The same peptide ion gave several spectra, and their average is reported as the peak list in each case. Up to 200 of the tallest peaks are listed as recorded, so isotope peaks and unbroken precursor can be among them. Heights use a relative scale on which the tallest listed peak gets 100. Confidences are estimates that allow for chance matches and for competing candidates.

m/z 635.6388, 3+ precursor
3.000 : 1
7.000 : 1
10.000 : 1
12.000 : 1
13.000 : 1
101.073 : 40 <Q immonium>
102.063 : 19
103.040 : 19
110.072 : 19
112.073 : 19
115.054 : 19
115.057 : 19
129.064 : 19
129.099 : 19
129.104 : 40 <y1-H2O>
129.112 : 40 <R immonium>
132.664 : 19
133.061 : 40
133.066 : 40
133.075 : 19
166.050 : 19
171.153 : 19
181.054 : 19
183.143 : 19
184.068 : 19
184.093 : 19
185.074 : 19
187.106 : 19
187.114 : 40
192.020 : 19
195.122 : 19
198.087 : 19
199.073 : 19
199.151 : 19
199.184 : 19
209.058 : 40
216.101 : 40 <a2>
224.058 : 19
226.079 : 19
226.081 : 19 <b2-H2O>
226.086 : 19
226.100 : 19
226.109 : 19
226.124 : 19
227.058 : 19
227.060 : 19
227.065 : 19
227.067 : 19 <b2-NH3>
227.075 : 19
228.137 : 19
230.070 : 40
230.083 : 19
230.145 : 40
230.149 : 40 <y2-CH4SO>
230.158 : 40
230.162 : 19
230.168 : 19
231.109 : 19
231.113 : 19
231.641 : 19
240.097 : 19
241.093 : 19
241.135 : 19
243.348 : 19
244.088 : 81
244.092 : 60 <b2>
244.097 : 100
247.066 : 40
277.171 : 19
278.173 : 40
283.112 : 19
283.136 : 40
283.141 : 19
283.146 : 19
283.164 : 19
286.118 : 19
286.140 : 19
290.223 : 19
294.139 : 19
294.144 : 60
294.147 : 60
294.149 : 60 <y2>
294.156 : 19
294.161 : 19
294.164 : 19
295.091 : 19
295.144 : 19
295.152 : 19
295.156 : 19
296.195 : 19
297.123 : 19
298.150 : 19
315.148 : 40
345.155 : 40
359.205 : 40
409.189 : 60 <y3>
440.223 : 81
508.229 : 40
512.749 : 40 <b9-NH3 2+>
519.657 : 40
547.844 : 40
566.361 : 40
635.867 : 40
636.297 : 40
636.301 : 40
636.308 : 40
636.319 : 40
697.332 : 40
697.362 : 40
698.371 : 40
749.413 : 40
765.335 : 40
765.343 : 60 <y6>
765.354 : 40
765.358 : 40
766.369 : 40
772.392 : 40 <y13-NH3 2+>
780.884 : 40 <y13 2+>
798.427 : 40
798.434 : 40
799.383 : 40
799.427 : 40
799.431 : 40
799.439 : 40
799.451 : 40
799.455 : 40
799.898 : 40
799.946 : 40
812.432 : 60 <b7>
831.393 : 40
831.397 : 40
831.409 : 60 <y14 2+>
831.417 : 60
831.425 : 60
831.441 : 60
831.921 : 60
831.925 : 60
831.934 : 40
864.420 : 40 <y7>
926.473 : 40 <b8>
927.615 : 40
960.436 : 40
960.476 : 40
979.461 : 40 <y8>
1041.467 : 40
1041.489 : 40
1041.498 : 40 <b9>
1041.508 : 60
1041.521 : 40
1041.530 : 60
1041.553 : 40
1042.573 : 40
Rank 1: DQTTRPINDVENLDM[Oxidation]K (99%)
Share of listed intensity explained: 18%; Backbone bonds with an ion: 8 of 15; Order taken from the database: D1-Q2, T4-I7, E11-L13, M15-K16

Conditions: The sample was sourced from Zea mays. Which fragmentation method? CID.